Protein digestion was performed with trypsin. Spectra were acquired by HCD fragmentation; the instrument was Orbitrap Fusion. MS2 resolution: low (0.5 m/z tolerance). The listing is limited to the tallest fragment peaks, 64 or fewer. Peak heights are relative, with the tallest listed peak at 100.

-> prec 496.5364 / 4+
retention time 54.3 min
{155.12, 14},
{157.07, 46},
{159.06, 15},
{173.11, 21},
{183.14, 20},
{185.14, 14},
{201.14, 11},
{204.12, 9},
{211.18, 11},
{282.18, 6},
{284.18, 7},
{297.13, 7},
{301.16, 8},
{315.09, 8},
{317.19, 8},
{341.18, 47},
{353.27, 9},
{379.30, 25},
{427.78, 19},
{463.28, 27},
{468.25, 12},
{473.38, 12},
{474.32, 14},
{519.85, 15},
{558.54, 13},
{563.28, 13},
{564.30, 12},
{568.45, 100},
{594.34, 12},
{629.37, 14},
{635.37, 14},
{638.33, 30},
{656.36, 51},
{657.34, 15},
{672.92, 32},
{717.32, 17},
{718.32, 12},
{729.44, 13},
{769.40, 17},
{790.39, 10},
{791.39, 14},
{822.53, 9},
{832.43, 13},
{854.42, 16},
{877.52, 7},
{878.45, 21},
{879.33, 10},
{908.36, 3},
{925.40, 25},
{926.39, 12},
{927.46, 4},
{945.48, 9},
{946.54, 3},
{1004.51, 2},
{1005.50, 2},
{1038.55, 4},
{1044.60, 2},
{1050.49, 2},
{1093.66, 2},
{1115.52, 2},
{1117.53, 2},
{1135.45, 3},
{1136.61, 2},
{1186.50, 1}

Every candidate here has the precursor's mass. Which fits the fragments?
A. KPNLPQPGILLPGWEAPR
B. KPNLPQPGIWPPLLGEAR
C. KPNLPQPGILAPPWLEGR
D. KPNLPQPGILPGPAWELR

The answer is C, KPNLPQPGILAPPWLEGR. The matched b and y ions number 11 for A, 8 for B, 14 for C and 10 for D.

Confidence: highly likely, 95%
Fragment ions: 474.32 = y4; 854.42 = y7; 427.78 = y7(2+); 925.40 = y8; 463.28 = y8(2+); 1038.55 = y9; 519.85 = y9(2+); 717.32 = y13(2+); 822.53 = y15(2+); 832.43 = b8; 945.48 = b9; 473.38 = b9(2+); 157.07 = y1-H2O; 908.36 = y8-NH3; 379.30 = y6(2+) or b7-H2O(2+); 159.06 = Imm-W; 926.39 = y8 iso1; 946.54 = b9 iso1